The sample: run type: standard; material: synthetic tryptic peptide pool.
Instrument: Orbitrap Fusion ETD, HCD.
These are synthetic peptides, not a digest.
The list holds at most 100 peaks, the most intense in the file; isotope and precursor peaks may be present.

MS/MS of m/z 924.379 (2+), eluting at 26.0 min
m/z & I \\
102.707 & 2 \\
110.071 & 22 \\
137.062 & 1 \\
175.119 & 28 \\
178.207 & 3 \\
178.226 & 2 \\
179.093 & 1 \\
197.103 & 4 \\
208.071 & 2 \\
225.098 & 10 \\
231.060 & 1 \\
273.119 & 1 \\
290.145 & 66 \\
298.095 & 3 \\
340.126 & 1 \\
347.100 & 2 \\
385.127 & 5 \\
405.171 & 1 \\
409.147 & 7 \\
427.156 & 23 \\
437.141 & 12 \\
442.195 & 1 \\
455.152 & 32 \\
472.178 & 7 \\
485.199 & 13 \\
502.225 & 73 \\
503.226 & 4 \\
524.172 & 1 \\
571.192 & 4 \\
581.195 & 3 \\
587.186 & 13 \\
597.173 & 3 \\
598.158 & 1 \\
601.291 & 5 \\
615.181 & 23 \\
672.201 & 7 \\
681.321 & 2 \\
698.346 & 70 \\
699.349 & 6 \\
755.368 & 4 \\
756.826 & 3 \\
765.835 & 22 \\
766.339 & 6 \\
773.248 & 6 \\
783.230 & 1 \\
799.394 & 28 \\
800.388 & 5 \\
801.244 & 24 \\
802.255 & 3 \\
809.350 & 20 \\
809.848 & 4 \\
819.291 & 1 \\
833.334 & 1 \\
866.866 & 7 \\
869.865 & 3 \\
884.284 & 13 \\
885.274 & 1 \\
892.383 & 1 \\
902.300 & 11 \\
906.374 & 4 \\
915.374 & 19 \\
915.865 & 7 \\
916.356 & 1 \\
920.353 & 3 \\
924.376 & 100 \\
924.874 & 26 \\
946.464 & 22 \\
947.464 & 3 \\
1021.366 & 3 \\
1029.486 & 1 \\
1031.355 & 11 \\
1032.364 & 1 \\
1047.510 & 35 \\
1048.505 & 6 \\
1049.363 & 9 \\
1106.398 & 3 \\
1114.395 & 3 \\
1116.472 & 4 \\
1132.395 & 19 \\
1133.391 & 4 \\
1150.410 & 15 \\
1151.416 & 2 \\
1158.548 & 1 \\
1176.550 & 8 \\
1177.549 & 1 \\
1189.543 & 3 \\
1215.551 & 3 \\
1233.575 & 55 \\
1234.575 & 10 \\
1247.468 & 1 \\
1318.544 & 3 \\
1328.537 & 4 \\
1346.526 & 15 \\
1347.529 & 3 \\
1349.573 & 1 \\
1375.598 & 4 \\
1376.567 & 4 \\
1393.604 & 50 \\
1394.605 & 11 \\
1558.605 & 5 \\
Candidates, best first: {"DDSHC[Carbamidomethyl]GETFTPVPDDR": "99%"}
Modifications: carbamidomethylation on C5
Chemical formula: C75H110N22O31S
Share of listed intensity explained: 93%
Cleavages seen: 15 of 15
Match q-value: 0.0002
Neutral mass: 1846.743 Da
Order not fixed by the main ion series: none
Identified fragments:
175.119,y1 +R
290.145,y2 +D
405.171,y3 +D
502.225,y4 +P
601.291,y5 +V
698.346,y6 +P
799.394,y7 +T
946.464,y8 +F
1047.510,y9 +T
1176.550,y10 +E
1233.575,y11 +G
1393.604,y12 +C[Carbamidomethyl]
765.835,y13^2 +H
809.350,y14^2 +S
866.866,y15^2 +D
231.060,b2 +DD
455.152,b4 +SH
615.181,b5 +C[Carbamidomethyl]
672.201,b6 +G
801.244,b7 +E
902.300,b8 +T
1049.363,b9 +F
1150.410,b10 +T
1247.468,b11 +P
1346.526,b12 +V
1558.605,b14 +PD
273.119,y2-NH3
485.199,y4-NH3
681.321,y6-NH3
1158.548,y10-H2O
1215.551,y11-H2O
1375.598,y12-H2O
1376.567,y12-NH3
756.826,y13-H2O^2
437.141,b4-H2O
597.173,b5-H2O
783.230,b7-H2O
884.284,b8-H2O
1031.355,b9-H2O
1132.395,b10-H2O
427.156,a4
587.186,a5
773.248,a7
1021.366,a9
1318.544,a12
915.374,parent-H2O^2
915.865,parent-NH3^2
924.376,parent^2
197.103,int(SH-CO)
225.098,int(SH)
298.095,int(HC[Carbamidomethyl])
340.126,int(DSH)
347.100,int(C[Carbamidomethyl]GE)
385.127,int(SHC[Carbamidomethyl])
110.071,immonium H
503.226,y4 iso1
699.349,y6 iso1
766.339,y13^2 iso1
800.388,y7 iso1
802.255,b7 iso1
809.848,y14^2 iso1
885.274,b8-H2O iso1
916.356,parent-NH3^2 iso1
924.874,parent^2 iso1
947.464,y8 iso1
1032.364,b9-H2O iso1
1048.505,y9 iso1
1133.391,b10-H2O iso1
1151.416,b10 iso1
1177.549,y10 iso1
1234.575,y11 iso1
1347.529,b12 iso1
1394.605,y12 iso1